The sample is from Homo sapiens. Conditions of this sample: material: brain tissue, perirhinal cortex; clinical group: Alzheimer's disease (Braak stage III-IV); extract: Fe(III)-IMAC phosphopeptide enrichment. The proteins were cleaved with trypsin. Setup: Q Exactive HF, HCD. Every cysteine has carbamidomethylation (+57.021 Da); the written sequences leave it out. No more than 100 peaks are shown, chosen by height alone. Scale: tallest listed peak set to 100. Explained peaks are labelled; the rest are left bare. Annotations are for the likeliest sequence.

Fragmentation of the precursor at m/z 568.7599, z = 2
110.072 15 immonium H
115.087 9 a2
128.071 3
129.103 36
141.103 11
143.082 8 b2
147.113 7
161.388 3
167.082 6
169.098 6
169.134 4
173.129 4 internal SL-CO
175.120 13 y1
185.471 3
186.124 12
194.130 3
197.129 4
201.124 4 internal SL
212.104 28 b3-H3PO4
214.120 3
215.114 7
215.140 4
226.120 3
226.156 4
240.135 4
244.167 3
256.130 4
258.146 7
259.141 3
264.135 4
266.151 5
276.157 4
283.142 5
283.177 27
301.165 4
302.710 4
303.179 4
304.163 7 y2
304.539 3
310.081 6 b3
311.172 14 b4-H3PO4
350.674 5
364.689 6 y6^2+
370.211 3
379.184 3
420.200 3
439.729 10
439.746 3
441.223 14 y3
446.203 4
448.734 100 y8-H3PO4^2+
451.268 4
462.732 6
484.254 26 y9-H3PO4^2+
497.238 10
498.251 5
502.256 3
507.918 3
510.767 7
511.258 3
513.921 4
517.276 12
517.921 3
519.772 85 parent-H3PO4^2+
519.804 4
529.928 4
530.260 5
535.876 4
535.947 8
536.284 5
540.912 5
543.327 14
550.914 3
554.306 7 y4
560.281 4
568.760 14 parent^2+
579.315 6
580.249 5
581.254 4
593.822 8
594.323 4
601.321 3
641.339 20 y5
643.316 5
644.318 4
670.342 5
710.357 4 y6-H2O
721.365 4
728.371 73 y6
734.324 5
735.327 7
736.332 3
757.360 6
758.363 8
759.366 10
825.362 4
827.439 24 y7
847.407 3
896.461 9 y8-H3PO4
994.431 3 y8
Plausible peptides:
* AAS(ph)VSSLHER 0.99
Calculated mass: 1135.5023 Da
Matched intensity: 52%
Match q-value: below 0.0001
Protein's organism: Homo sapiens
Observed mass: 1135.505 Da
Order not shown by the fragments: none